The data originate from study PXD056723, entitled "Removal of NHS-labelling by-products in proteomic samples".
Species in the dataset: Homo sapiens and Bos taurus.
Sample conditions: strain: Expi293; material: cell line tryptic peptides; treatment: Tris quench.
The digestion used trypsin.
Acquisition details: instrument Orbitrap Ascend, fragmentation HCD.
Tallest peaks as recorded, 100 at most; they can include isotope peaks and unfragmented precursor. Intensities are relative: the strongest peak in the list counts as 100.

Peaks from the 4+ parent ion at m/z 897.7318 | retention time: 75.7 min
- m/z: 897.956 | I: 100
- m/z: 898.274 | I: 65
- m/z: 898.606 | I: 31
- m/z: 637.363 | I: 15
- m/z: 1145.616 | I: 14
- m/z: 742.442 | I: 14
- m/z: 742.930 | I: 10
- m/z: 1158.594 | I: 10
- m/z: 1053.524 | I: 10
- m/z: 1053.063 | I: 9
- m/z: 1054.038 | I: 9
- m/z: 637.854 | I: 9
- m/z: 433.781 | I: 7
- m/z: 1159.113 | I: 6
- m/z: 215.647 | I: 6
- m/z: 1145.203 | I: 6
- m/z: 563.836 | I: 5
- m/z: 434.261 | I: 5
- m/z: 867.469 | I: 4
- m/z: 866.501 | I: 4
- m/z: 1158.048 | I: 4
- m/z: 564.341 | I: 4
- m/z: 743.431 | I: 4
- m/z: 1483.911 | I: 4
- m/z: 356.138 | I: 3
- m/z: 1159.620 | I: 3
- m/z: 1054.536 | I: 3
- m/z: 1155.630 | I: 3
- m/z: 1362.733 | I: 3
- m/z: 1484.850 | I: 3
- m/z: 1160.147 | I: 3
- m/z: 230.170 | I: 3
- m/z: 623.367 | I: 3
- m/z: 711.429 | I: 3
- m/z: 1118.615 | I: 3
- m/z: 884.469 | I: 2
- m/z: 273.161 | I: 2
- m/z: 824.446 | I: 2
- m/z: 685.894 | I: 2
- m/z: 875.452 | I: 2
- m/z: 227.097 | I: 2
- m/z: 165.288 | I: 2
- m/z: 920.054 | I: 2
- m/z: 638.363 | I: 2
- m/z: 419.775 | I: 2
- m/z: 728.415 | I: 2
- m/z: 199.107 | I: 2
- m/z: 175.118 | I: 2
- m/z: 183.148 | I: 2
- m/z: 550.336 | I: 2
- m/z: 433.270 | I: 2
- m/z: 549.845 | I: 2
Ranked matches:
- (tmtpro)-EK(tmtpro)PYFPIPEEYTFIQNVPLEDRVR (good)
Calculated mass: 3586.9321 Da; Cleavages seen: 10 of 23; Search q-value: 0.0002; Taxon: Homo sapiens; Residues whose order the peaks leave open: P3-Y4, P8-E10, Y11-E20, R22-V23
Fragment assignments: {"175.118": "y1", "215.647": "y3++", "273.161": "y4++", "875.452": "y14++", "434.261": "b1", "433.781": "b2++", "563.836": "b4++", "637.363": "b5++", "685.894": "b6++", "742.442": "b7++", "866.501": "y7-H2O", "867.469": "y7-NH3", "564.341": "b4++ iso1"}